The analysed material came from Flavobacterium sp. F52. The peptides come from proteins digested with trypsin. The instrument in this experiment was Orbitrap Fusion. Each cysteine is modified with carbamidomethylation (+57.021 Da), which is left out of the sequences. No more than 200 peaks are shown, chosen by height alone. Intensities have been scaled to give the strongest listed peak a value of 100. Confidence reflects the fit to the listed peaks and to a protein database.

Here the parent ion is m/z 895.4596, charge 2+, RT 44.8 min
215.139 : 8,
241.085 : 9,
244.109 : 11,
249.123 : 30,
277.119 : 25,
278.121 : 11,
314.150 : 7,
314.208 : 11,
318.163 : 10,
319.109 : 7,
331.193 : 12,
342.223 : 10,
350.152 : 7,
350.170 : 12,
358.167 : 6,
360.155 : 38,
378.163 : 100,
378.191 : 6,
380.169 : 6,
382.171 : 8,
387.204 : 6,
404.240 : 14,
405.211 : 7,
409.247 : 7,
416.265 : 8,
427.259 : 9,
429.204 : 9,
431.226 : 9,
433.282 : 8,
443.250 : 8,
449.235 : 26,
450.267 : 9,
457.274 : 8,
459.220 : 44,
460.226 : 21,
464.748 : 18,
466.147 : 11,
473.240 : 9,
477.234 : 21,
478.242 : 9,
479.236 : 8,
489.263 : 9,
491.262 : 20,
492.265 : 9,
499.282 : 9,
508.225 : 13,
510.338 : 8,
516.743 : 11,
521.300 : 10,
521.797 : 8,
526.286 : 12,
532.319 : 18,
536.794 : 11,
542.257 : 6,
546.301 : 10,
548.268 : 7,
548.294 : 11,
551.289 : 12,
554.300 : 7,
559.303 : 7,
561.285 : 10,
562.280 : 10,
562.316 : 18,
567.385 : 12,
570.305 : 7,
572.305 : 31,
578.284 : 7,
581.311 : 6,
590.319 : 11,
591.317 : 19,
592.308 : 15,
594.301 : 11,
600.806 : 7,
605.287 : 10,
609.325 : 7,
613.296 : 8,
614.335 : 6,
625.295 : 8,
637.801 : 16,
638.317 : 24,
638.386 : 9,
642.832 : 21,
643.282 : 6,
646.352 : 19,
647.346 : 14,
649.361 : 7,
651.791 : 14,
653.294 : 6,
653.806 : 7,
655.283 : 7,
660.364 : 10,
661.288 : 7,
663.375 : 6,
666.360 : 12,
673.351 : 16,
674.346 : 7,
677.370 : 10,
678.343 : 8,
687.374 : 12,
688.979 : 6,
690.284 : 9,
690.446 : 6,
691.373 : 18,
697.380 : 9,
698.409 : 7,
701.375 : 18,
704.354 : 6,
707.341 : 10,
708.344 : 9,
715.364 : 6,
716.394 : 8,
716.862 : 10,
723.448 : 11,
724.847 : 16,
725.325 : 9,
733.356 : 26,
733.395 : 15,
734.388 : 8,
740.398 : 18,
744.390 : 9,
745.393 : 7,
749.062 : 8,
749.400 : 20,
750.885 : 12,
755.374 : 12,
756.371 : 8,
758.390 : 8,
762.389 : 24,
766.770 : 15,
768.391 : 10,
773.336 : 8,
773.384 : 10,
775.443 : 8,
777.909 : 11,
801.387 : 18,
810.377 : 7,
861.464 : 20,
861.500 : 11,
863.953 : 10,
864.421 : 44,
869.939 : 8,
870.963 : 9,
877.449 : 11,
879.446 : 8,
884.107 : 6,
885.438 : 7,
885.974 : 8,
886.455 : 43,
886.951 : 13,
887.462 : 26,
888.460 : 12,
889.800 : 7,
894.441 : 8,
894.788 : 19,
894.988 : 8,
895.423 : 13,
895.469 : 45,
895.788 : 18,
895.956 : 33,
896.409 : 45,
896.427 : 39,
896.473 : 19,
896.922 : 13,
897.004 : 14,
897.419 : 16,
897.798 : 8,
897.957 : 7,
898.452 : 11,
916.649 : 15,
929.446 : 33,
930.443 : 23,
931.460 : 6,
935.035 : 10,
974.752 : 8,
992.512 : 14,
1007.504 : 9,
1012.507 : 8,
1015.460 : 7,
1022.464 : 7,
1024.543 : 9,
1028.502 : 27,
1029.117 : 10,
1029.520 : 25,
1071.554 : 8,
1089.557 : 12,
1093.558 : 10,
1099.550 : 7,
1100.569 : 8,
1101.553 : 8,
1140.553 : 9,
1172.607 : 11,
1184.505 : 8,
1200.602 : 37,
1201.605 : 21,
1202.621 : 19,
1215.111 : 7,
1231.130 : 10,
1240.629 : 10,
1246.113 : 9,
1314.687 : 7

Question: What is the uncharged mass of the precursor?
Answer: That works out to 1788.905 Da: (m/z − 1.00728) × 2.

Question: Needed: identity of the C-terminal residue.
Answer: It is lysine (K).

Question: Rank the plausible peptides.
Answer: FETVLTAVQYFSWAK, probability 99%

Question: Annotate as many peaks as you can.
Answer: 491.262 (y4); 638.317 (y5); 801.387 (y6); 929.446 (y7); 1028.502 (y8); 1099.550 (y9); 1200.602 (y10); 600.806 (y10++); 277.119 (b2); 378.163 (b3); 477.234 (b4); 590.319 (b5); 691.373 (b6); 762.389 (b7); 861.464 (b8); 387.204 (y3-NH3); 473.240 (y4-H2O); 360.155 (b3-H2O); 459.220 (b4-H2O); 572.305 (b5-H2O); 673.351 (b6-H2O); 744.390 (b7-H2O); 249.123 (a2); 350.170 (a3); 449.235 (a4); 886.455 (prec-H2O++); 314.208 (int(TVL)); 443.250 (int(ETVL)); 278.121 (b2 isotope); 460.226 (b4-H2O isotope); 492.265 (y4 isotope); 745.393 (b7-H2O isotope); 886.951 (prec-H2O++ isotope); 930.443 (y7 isotope); 1201.605 (y10 isotope)

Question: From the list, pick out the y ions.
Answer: y4, y5, y6, y7, y8, y9 and y10.

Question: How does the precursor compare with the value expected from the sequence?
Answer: Against the calculated m/z of 895.4616, the error is -2.2 ppm.